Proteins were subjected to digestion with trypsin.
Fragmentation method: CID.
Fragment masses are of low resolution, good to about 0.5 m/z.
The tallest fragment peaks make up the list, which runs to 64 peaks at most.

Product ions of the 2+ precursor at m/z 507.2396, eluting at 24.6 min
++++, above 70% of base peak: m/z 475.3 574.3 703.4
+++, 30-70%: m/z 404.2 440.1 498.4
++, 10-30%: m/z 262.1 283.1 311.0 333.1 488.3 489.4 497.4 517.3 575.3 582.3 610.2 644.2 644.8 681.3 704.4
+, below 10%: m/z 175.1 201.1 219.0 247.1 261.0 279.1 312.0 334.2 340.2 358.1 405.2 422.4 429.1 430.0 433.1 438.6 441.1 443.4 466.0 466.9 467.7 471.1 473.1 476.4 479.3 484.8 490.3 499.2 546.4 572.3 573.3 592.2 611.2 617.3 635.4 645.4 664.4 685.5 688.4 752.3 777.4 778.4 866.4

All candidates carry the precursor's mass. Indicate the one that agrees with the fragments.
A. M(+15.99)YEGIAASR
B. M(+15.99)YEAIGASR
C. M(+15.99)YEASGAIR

The answer is A, M(+15.99)YEGIAASR. b and y ions matched to peaks: 14 for A, 10 for B and 6 for C.

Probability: 0.99
Labelled peaks: y6 (574.3) | y7 (703.4) | y4 (404.2) | p-H2O^2 (498.4) | b3 (440.1) | a2 (283.1) | b2 (311.0) | b5 (610.2) | y3 (333.1) | y2 (262.1) | y7 iso1 (704.4) | y6 iso1 (575.3) | a5 (582.3) | b6 (681.3) | y5 (517.3) | y4 iso1 (405.2) | b7 (752.3) | y8 (866.4) | b3 iso1 (441.1) | b5 iso1 (611.2) | b5-H2O (592.2) | y1 (175.1)